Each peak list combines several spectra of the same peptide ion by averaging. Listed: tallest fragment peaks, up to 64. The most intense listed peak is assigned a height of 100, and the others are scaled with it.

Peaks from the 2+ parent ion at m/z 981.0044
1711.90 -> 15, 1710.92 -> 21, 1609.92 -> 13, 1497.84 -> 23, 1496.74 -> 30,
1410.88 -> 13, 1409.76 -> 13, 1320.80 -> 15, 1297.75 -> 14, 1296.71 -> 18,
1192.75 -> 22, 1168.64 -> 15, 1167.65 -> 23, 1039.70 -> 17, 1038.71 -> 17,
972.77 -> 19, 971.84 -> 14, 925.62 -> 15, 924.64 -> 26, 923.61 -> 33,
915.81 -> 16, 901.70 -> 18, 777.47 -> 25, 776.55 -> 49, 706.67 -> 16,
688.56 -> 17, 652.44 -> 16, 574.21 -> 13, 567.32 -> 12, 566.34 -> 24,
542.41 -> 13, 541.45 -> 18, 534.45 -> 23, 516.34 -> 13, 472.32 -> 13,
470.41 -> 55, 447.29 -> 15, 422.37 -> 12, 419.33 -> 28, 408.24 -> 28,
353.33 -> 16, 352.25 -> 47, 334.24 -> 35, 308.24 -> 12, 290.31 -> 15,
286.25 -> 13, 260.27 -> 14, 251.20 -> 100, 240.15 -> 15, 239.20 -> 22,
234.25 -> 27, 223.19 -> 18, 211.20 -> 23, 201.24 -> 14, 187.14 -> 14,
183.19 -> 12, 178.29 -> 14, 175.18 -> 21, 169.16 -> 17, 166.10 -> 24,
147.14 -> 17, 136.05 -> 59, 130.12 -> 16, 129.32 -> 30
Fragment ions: 147.14 (y1 +K) | 419.33 (y4 +SNA) | 566.34 (y5 +F) | 776.55 (y7 +PL) | 923.61 (y8 +F) | 1167.65 (y10 +ED) | 1296.71 (y11 +E) | 1409.76 (y12 +L) | 1496.74 (y13 +S) | 1609.92 (y14 +I) | 1710.92 (y15 +T) | 251.20 (b2 +IH) | 352.25 (b3 +T) | 201.24 (y2-NH3) | 334.24 (b3-H2O) | 447.29 (b4-H2O) | 534.45 (b5-H2O) | 223.19 (a2) | 1038.71 (y9 or b9) | 353.33 (b3 M+1) | 567.32 (y5 M+1) | 777.47 (y7 M+1) | 1168.64 (y10 M+1) | 1297.75 (y11 M+1) | 1410.88 (y12 M+1) | 1497.84 (y13 M+1) | 1711.90 (y15 M+1)
Possible identities:
* IHTISLEEDFPLFSNAK: 99%
Molecular formula: C90H137N21O28
Calculated monoisotopic mass: 1959.9942 Da
Bond coverage: 11 of 16
Residues the ladder does not order: I1-H2, E8-D9, P11-L12, S14-A16

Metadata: In terms of species, the sample is from Zea mays. Acquired with HCD fragmentation. Expect fragment mass errors of up to 0.5 m/z.